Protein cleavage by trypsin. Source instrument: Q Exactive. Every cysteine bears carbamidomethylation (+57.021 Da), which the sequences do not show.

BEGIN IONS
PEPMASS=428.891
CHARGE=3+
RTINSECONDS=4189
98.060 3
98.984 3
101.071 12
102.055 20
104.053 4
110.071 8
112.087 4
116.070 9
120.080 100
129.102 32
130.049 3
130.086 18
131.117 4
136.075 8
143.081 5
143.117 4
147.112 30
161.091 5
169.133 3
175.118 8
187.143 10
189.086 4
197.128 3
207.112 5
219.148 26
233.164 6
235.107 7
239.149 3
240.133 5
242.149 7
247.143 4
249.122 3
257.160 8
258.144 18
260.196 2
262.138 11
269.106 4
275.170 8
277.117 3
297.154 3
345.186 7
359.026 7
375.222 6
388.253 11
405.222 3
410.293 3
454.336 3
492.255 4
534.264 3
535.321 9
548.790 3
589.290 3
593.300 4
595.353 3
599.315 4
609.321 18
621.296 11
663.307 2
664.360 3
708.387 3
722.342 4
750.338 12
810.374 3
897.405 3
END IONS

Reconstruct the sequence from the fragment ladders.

Precursor neutral mass is 1283.651 Da (m/z 428.891, charge state 3+).

y series, C-terminal end first, starting from the mass of water plus a proton (19.018):
y1 147.112: +128.094 = K
y2 275.170: +128.058 = Q
y3 388.253: +113.083 = L/I
y4 535.321: +147.068 = F
y5 664.360: +129.039 = E
From the end of the y ladder to the whole peptide (MH+): 620.30 = a gap of unknown composition

b fragments, read from the N-terminus, starting with one proton (1.007):
b2 189.086: +188.079 = a gap, perhaps G + M, or S + T
b3 345.186: +156.100 = R
b4 492.255: +147.069 = F
b5 621.296: +129.041 = E
b6 750.338: +129.042 = E
b7 897.405: +147.067 = F
From: last b ion; to: whole peptide (MH+ - H2O); difference: 369.24 = a gap of unknown composition

Combined: [188.079]RFEEFLQK. These steps give only the mass of each gap. L is written for L/I.

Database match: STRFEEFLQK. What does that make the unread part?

- ST: calculated 188.080, observed 188.079
The whole peptide comes to 1283.651 Da, against 1283.651 measured.

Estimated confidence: very high, 99%
Matched peaks: 101.071 [Imm-Q], 102.055 [Imm-E], 112.087 [Imm-R-17], 120.080 [Imm-F], 129.102 [y1-18], 130.086 [y1-17], 147.112 [y1], 161.091 [a2], 189.086 [b2], 242.149 [LQ internal], 249.122 [FE-28 internal], 257.160 [y2-18], 258.144 [y2-17], 275.170 [y2], 277.117 [FE internal], 345.186 [b3], 388.253 [y3], 405.222 [TRF internal], 492.255 [b4], 534.264 [TRFE internal], 535.321 [y4], 548.790 [y8^2+], 593.300 [a5], 599.315 [y9^2+], 621.296 [b5], 664.360 [y5], 722.342 [a6], 750.338 [b6], 897.405 [b7]